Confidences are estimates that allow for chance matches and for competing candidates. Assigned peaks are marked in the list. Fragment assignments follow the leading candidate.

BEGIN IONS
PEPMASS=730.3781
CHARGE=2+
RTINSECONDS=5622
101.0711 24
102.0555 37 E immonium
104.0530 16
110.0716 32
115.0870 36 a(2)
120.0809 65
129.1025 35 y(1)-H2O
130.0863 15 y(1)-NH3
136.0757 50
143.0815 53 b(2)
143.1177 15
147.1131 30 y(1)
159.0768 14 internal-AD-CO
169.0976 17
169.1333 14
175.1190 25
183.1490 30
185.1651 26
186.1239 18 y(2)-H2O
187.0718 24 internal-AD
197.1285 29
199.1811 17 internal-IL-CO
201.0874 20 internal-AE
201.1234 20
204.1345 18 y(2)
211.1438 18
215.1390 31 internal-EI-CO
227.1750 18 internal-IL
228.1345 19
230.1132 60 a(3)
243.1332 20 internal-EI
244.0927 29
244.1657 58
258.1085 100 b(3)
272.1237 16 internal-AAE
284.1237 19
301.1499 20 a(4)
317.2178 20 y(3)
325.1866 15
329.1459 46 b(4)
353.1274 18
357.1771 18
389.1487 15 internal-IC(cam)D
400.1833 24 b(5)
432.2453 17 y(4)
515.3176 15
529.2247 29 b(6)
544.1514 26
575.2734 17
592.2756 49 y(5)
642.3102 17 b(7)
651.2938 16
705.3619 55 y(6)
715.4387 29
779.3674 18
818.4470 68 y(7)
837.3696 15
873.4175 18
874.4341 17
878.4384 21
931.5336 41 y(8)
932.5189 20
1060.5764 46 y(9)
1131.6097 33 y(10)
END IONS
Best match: AADAAEILIC(cam)DLGK
Confidence: 0.99
Close rivals: none
Elemental formula: C62H106N16O22S; Calculated monoisotopic mass: 1458.7388 Da; Bonds covered: 12 of 13; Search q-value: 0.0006; Observed mass: 1458.742 Da; Termini: one end was not made by the enzyme

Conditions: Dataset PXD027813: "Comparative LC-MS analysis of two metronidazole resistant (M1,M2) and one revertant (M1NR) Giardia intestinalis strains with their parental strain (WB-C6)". Taxon: Giardia lamblia ATCC 50803. Proteomic comparison of two UV-mutagenesis-derived, in vitro selected metronidazole-resistant Giardia intestinalis lines (M1, M2) and a spontaneous sensitive revertant (M1NR) with their parental line WB-C6, to find changes underlying metronidazole resistance. Four replicates per line were grown without metronidazole; M1 was also grown with 20 µM metronidazole. Recorded for this sample: material: trophozoite cells; medium: TYI-S-33; strain: WB-C6; genotype: parental, metronidazole sensitive. The enzyme used for digestion was trypsin. Mass spectrometer: Q Exactive Plus. Fragmentation method: HCD.